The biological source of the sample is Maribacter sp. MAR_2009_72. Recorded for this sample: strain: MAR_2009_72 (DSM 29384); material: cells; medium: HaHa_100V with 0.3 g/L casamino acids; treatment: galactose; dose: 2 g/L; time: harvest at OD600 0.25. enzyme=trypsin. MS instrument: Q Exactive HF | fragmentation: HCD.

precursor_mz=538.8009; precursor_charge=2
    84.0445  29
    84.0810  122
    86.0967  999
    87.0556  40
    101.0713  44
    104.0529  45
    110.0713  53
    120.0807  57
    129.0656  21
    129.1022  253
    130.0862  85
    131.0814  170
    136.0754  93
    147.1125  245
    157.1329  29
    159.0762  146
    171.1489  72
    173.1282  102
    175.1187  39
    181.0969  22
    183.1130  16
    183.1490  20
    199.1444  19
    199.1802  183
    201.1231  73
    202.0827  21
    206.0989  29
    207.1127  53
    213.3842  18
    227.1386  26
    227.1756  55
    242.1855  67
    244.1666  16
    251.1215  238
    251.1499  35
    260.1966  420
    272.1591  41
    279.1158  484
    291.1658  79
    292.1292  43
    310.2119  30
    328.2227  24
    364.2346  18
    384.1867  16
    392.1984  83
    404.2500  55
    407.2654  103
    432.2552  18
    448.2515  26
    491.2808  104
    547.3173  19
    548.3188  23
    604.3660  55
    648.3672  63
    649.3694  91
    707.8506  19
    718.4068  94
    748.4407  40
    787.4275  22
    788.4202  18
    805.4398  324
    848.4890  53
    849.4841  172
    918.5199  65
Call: SAISNLSLGSK
Reliability: 0.99
Chemical formula: C45H81N13O17
Explained intensity: 51%
Bonds covered: 8 of 10
Source protein: Ribulokinase (CJ263_02685, A0A223V2I4)
Precursor neutral mass: 1075.587 Da
Annotated peaks:
imm K-NH3	84.0810
imm L/I	86.0967
imm N	87.0556
y1-H2O	129.1022
y1-NH3	130.0862
a2	131.0814
y1	147.1125
b2	159.0762
internal IS-CO	173.1282
internal IS-H2O	183.1130
internal IS	201.1231
internal SN	202.0827
a3	244.1666
b3	272.1591
y3	291.1658
y4	404.2500
y5	491.2808
y6	604.3660
y7	718.4068
y8-H2O	787.4275
y8-NH3	788.4202
y8	805.4398
y9	918.5199